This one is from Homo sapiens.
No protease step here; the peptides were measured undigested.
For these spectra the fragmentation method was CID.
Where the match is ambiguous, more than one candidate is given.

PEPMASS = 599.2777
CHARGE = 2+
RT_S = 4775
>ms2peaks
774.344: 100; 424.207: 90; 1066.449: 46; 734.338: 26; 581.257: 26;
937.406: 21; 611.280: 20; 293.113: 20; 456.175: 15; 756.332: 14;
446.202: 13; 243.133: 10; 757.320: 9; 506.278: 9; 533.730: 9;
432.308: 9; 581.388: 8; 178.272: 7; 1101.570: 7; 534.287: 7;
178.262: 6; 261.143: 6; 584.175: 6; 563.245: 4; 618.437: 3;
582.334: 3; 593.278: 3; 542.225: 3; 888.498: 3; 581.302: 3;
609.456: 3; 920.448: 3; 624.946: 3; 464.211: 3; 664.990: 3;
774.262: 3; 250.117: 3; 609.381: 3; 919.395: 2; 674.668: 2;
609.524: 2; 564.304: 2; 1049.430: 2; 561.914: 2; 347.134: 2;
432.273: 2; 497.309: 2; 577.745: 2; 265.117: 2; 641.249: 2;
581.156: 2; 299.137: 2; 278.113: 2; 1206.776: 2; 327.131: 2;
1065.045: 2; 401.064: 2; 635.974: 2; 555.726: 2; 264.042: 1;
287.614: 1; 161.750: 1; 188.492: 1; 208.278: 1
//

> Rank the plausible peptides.
NYSVFYYEI, probability 0.99

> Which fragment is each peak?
{"261.143": "y2", "424.207": "y3", "734.338": "y5", "278.113": "b2", "464.211": "b4", "611.280": "b5", "774.344": "b6", "937.406": "b7", "1066.449": "b8", "243.133": "y2-H2O", "347.134": "b3-H2O", "446.202": "b4-H2O", "756.332": "b6-H2O", "757.320": "b6-NH3", "919.395": "b7-H2O", "1049.430": "b8-NH3", "250.117": "a2", "265.117": "internal YE-CO", "293.113": "internal YE", "299.137": "internal YY-CO", "327.131": "internal YY", "456.175": "internal YYE"}

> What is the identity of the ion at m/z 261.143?
The m/z 261.143 peak is y2, meaning the last 2 residues (EI), charge 1+.

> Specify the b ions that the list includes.
b2, b4, b5, b6, b7 and b8.

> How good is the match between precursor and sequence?
theoretical_mz=599.2768; error=+1.5 ppm.